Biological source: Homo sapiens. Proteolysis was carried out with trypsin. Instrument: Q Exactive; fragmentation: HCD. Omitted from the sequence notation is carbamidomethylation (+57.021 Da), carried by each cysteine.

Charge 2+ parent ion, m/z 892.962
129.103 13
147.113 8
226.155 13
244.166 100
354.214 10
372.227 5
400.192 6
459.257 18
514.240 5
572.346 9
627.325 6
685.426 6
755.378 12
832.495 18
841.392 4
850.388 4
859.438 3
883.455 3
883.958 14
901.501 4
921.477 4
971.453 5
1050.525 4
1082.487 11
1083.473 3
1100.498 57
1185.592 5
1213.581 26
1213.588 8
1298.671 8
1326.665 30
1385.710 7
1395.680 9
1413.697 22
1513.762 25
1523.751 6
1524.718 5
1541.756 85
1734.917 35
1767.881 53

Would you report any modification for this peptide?
No.

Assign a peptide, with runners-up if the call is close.
RNENLQESEILSQPK (confident, 99%)

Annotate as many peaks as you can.
y1-H2O at 129.10; y1 at 147.11; y2-H2O at 226.16; y2 at 244.17; y3-H2O at 354.21; y3 at 372.23; b3 at 400.19; y4 at 459.26; b4 at 514.24; y5 at 572.35; b5 at 627.33; y6 at 685.43; b6 at 755.38; parent-H2O++ at 883.96; y8 at 901.50; b8 at 971.45; b9-H2O at 1082.49; b9-NH3 at 1083.47; b9 at 1100.50; a10 at 1185.59; b10 at 1213.58; a11 at 1298.67; b11 at 1326.67; a12 at 1385.71; b12-H2O at 1395.68; b12 at 1413.70; a13 at 1513.76; b13-H2O at 1523.75; b13-NH3 at 1524.72; b13 at 1541.76

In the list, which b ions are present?
b3, b4, b5, b6, b8, b9, b10, b11, b12 and b13.

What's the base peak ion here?
m/z 244.166 is due to y2, that is, the last 2 residues (PK), charge 1+.

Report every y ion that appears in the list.
y1, y2, y3, y4, y5, y6 and y8.

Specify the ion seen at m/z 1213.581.
You are looking at b10 at m/z 1213.581, which corresponds to the first 10 residues (RNENLQESEI), charge 1+.